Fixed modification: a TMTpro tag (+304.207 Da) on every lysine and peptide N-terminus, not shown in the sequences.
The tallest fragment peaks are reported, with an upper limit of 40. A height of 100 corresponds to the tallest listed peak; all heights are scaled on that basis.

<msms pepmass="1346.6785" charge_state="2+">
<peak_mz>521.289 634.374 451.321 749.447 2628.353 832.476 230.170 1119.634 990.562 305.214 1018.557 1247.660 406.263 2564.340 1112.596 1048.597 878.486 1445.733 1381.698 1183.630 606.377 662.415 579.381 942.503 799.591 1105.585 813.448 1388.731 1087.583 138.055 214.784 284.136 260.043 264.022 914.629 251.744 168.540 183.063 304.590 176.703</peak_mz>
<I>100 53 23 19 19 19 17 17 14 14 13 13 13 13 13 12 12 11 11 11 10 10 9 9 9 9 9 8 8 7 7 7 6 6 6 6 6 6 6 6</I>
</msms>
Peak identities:
y1 +K 451.321
y2 +Q 579.381
y4 +SM[+15.9949] 813.448
y7 +GLE 1112.596
y8 +A 1183.630
b1 +T 406.263
b2 +D 521.289
b3 +L 634.374
b5 +PT 832.476
b6 +W 1018.557
b7 +S 1105.585
b9 +AA 1247.660
y3-CH4SO 662.415
y4-CH4SO 749.447
y7-CH4SO 1048.597
y8-CH4SO 1119.634
y10-CH4SO 1381.698
b7-H2O 1087.583
b11-CH4SO 1445.733
a3 606.377
a6 990.562
whole tag 305.214
Top candidate: TDLPTWSAAM[+15.9949]DAGLESM[+15.9949]QK (prob. 99%)
Modifications: oxidation on M10 and oxidation on M17
Theoretical neutral mass: 2691.3381 Da
Precursor error: +1.6 ppm
Explained intensity: 73%
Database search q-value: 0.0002
Species: Mus musculus
Precursor neutral mass: 2691.342 Da
Residues the ladder does not order: P4-T5, M10-D11, G13-E15, S16-M17

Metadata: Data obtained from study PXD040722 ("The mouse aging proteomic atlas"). organism=Mus musculus. Tissue pulverised in liquid nitrogen; whole-tissue lysate in Laemmli buffer or low-soluble fraction after SDS/water washes; S-Trap trypsin digestion, TMT16plex labelling, high-pH RP fractionation; nano-LC C18 on Orbitrap Fusion Lumos, positive DDA. Recorded for this sample: strain: C57BL/6J; genotype: wild type; mixed in run: ages 6, 15, 24 and 30 months. Proteins were subjected to digestion with trypsin. The instrument in this experiment was Orbitrap Fusion Lumos.